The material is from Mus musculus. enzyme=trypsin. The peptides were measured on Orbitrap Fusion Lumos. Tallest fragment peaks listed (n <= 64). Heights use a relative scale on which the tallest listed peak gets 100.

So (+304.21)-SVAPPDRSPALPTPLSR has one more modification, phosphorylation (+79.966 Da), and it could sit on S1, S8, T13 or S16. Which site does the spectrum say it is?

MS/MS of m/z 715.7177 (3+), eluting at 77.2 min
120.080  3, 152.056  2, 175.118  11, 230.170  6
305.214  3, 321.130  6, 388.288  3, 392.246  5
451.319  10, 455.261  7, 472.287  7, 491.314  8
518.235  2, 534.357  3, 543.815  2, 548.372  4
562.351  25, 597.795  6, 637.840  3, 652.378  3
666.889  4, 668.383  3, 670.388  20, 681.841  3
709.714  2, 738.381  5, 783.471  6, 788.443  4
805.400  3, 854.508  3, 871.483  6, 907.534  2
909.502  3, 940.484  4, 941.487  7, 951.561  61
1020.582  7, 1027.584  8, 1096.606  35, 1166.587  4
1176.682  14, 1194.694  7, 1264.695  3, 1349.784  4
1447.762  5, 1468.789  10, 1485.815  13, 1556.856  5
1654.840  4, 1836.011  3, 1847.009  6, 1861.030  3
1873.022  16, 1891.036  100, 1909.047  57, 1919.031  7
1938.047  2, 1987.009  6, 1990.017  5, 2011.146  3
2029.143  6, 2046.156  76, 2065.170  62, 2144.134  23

The ion evidence from y6 at 670.388, y7 at 783.471 and y9 at 951.561 matches a modified S8 and not a modification on T13. Judged by b2 at 491.314, b3 at 562.351 and b7 at 1027.584, the fit is to S8 and not to S1. The assignment to S8 agrees with y4 at 472.287, y6 at 670.388 and y9 at 951.561, while the assignment to S16 does not. So it is S8: (+304.21)-SVAPPDRS(+79.97)PALPTPLSR.

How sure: 0.99
Annotated peaks: 175.118: y1; 305.214: tag ion; 392.246: b1; 455.261: y4-NH3; 472.287: y4; 491.314: b2; 534.357: a3; 562.351: b3; 597.795: b8²⁺; 652.378: y6-H2O; 670.388: y6; 681.841: b10²⁺; 709.714: parent-H2O³⁺; 738.381: b11²⁺; 783.471: y7; 788.443: b13-H3PO4²⁺; 854.508: y8; 871.483: b6; 951.561: y9; 1020.582: y10-H3PO4; 1027.584: b7; 1096.606: b8-H3PO4; 1176.682: y11-H3PO4; 1264.695: b10-H3PO4; 1485.815: y14-H3PO4; 1556.856: y15-H3PO4; 1654.840: y15